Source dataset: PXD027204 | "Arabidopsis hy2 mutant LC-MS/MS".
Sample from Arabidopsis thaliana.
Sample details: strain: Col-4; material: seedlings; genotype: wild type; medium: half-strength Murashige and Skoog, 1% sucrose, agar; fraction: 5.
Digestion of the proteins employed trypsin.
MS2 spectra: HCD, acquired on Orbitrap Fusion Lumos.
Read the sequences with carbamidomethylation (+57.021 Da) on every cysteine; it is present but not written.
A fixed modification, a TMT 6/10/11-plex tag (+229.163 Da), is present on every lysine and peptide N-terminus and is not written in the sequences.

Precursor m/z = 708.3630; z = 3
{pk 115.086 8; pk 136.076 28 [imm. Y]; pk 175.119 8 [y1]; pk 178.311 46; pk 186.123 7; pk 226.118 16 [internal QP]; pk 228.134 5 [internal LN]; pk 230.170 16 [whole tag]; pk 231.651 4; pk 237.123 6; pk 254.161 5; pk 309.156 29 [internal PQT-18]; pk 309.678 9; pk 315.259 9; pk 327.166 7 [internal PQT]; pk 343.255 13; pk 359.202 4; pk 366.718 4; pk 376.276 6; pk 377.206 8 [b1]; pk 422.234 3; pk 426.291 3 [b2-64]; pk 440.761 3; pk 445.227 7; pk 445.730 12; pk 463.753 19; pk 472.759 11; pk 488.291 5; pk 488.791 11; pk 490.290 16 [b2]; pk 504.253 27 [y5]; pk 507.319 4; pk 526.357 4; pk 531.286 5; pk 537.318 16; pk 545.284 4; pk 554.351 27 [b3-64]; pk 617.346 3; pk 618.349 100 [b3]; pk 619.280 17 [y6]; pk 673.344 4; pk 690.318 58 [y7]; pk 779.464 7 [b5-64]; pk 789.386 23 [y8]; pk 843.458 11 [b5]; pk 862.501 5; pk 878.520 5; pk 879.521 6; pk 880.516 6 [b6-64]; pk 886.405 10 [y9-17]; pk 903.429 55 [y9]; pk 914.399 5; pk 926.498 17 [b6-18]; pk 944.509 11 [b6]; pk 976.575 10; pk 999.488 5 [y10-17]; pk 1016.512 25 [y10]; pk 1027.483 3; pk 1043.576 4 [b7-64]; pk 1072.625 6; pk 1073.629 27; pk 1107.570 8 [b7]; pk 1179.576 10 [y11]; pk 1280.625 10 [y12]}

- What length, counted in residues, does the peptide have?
  Residues: 17.

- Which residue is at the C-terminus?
  Arginine, symbol R.

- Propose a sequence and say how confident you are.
  M[Oxidation]IQPQTYLNVADNSGAR
Probability: 0.99
Not ruled out: none found

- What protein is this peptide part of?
  Large ribosomal subunit protein uL14c (rpl14, P56792), residues 1 to 17.